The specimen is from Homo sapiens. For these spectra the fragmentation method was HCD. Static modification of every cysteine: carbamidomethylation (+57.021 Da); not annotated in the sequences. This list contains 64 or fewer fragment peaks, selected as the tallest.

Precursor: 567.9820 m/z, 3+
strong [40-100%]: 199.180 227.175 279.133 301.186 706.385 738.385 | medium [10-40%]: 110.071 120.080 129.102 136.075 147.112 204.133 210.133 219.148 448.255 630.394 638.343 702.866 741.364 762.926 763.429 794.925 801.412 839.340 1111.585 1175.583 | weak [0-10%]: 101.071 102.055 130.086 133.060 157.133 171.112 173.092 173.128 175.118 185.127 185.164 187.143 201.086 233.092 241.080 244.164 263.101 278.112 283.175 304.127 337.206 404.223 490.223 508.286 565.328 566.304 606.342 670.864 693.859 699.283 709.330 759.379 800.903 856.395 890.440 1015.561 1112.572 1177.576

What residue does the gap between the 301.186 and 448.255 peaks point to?
With a residue mass of 147.068, phenylalanine (F) matches the gap of 147.069.

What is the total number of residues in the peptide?
Residues: 15.

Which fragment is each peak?
y1 +K (147.11), y2 +G (204.13), y3 +P (301.19), y4 +F (448.26), y9 (1015.56), y9²⁺ (508.29), y11²⁺ +M(+15.99)L (638.34), y12²⁺ +E (702.87), y13²⁺ +A (738.39), y14²⁺ +L (794.93), b2 +IL (227.18), y1-H2O (129.10), y1-NH3 (130.09), y3-H2O (283.18), y11-CH4SO²⁺ (606.34), y12-CH4SO²⁺ (670.86), y12-H2O²⁺ (693.86), y13-CH4SO²⁺ (706.39), y14-CH4SO²⁺ (762.93), a2 (199.18), int(LA-CO) (157.13), int(AE-CO) (173.09), int(LA) (185.13), int(AE) (201.09), imm E (102.06), imm F (120.08), y14-CH4SO²⁺ iso1 (763.43)

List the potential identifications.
{"ILAEM(+15.99)LSNRPIFPGK": "99%"}

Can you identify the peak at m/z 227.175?
The ion at m/z 227.175 is b2, corresponding to the first 2 residues (IL), charge 1+.

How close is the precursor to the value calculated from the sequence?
-2.5 ppm, based on a calculated m/z of 567.9834.